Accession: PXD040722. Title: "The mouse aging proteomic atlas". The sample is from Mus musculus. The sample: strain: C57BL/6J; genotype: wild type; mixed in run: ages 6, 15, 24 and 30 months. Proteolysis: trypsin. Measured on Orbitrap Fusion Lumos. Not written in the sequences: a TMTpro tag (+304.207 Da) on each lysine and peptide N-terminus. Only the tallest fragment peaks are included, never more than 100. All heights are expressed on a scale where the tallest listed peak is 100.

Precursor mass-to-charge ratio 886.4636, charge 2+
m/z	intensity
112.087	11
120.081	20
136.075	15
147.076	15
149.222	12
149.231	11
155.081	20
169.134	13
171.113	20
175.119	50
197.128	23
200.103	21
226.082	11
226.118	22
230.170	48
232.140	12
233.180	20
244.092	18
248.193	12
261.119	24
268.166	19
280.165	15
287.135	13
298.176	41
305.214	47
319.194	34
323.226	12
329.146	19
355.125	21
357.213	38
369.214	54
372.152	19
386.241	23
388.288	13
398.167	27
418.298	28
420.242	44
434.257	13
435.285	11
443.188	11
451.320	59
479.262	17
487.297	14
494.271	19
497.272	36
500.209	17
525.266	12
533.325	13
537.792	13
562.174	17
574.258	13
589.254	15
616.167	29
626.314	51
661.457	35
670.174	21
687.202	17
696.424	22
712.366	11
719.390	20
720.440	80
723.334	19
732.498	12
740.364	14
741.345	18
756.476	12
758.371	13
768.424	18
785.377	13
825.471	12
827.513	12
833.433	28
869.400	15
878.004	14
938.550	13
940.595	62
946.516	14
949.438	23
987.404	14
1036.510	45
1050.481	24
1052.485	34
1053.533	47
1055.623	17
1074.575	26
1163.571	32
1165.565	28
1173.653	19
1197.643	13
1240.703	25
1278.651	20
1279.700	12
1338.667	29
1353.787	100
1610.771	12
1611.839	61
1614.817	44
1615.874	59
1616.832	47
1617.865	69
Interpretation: EGLDW(diox)DLIYVGR, high
Modifications: dioxidation on W5
Monoisotopic mass: 1770.9113 Da
Share of listed intensity explained: 19%
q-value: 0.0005
Organism: Mus musculus
Neutral mass: 1770.913 Da
Ion assignments: 112.087 -> immonium R-NH3, 136.075 -> immonium Y, 175.119 -> y1, 232.140 -> y2, 305.214 -> cleaved tag, 434.257 -> b1, 494.271 -> y4, 719.390 -> b4, 720.440 -> y6, 1036.510 -> y8-NH3, 1052.485 -> b6, 1053.533 -> y8, 1165.565 -> b7, 1278.651 -> b8, 1338.667 -> y11